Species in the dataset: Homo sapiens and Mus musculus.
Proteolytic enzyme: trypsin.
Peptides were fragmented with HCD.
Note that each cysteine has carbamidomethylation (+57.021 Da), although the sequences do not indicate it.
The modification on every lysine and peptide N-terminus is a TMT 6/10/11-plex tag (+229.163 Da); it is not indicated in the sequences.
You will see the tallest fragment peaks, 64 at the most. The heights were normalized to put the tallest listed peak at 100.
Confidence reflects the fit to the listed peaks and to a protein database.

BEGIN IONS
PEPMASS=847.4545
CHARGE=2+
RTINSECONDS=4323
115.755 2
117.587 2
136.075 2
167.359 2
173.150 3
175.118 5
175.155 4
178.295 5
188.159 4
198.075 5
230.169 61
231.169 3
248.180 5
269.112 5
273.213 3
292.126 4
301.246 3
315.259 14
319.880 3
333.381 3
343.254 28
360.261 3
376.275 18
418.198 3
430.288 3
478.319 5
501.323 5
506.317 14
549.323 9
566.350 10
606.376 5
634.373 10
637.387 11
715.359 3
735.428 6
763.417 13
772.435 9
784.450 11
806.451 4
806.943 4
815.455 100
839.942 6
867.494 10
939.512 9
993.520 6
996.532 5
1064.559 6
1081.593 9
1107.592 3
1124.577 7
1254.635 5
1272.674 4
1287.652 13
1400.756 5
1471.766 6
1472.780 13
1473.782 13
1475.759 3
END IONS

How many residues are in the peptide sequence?
Peptide length = 9 residues.

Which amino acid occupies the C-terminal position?
Lysine, written K.

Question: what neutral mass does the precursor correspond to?
1692.894 Da = 2 × (m/z − 1.00728).

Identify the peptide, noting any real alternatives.
LYQEM[Oxidation]FAW[Trp->Kynurenin]K - probable

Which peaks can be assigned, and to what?
imm Y	136.075
tag ion	230.169
a1	315.259
b1	343.254
y1	376.275
a2	478.319
b2	506.317
y2-NH3	549.323
y2	566.350
a3	606.376
b3	634.373
y3	637.387
a4	735.428
b4	763.417
y4	784.450
parent-CH4SO++	815.455
y5-CH4SO	867.494
b6-CH4SO	993.520
y6-CH4SO	996.532
b7-CH4SO	1064.559
b8-CH4SO	1254.635
y8-CH4SO	1287.652

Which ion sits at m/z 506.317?
At m/z 506.317 the ion is b2, which denotes the first 2 residues (LY), charge 1+.

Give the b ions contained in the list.
b1, b2, b3 and b4.

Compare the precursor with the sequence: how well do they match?
Theoretical m/z 847.4548; mass error -0.4 ppm.